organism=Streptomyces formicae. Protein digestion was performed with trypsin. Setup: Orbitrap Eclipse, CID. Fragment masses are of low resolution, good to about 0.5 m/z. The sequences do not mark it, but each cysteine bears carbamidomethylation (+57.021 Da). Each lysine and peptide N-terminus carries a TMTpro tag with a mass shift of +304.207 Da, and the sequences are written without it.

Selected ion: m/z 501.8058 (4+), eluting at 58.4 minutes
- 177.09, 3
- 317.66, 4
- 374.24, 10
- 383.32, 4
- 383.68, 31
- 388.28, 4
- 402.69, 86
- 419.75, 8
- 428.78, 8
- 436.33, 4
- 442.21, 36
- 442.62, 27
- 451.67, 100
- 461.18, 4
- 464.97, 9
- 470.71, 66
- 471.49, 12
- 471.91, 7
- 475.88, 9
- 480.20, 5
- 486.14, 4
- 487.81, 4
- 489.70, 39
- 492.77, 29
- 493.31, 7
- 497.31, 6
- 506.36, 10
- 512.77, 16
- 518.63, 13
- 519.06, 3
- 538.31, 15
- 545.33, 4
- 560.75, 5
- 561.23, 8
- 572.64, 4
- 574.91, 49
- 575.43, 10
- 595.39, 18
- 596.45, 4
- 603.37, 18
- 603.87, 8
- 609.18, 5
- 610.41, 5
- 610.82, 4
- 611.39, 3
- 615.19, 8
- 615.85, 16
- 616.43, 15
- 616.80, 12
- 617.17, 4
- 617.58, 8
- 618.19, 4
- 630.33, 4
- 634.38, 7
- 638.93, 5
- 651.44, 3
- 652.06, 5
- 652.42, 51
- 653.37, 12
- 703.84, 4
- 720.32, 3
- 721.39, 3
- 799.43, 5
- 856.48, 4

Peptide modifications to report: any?
No, nothing to report.

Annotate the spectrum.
{"y2 +SK": 538.31, "y3 +G": 595.39, "y4 +G": 652.42, "y5 +F": 799.43, "y6 +G": 856.48, "y6++": 428.78, "y10++": 638.93, "b7++": 506.36, "b8++ +H": 574.91, "b8+++": 383.68, "b9++ +G": 603.37, "b9+++": 402.69, "b11+++ +FG": 470.71, "b12+++ +G": 489.70, "y4-H2O": 634.38, "b10+++ or y1": 451.67, "y3 iso1": 596.45, "y4 iso1": 653.37}

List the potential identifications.
RPAVLIGHGFGGSK
Estimated confidence: 99%

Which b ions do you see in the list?
b7, b8, b9, b11 and b12.

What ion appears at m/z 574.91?
m/z 574.91 is labelled b8++, which refers to the first 8 residues (RPAVLIGH), charge 2+.

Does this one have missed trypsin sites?
None were missed.